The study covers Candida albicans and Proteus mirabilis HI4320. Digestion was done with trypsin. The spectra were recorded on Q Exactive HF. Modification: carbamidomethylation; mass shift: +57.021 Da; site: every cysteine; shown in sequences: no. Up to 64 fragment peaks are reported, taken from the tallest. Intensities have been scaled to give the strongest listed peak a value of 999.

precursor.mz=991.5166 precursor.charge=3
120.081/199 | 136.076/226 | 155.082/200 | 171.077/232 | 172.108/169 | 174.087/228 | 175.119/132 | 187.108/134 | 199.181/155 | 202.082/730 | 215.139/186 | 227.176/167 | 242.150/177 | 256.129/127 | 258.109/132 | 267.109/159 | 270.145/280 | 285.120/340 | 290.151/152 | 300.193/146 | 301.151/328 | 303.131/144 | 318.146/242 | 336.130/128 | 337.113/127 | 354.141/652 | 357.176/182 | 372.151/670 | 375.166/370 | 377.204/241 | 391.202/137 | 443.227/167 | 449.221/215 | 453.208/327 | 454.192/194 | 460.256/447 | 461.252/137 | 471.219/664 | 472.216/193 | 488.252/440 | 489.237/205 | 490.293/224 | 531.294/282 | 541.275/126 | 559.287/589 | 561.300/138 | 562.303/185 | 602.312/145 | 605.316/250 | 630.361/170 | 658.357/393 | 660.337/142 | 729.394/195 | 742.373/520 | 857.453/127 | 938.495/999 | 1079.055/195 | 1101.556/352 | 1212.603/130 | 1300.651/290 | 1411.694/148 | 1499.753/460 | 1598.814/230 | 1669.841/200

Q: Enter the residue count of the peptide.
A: 28 residues in total.

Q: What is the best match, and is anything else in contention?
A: NSTSVIITPGYGLAVAQAQYPVHDITEK
Confidence: confident

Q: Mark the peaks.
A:
- immonium Y, 136.076
- internal-PG, 155.082
- a_2, 174.087
- internal-SV, 187.108
- internal-II-CO, 199.181
- b_2, 202.082
- internal-IT, 215.139
- internal-II, 227.176
- internal-GLA, 242.150
- internal-TPG, 256.129
- b_3-H2O, 285.120
- internal-SVI, 300.193
- b_3, 303.131
- internal-PGY, 318.146
- b_4-H2O, 372.151
- internal-PGYG, 375.166
- y_3, 377.204
- b_5-H2O, 471.219
- internal-QYPV, 488.252
- b_5, 489.237
- y_4, 490.293
- internal-PGYGLA, 559.287
- b_6, 602.312
- y_5, 605.316
- y_6, 742.373
- y_8, 938.495
- y_20++, 1079.055
- y_9, 1101.556
- y_10-NH3, 1212.603
- y_11, 1300.651
- y_12-NH3, 1411.694
- y_13, 1499.753
- y_14, 1598.814
- y_15, 1669.841

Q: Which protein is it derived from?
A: NAD(P) transhydrogenase subunit beta (pntB, B4ETT1, Proteus mirabilis), residues 305 to 332.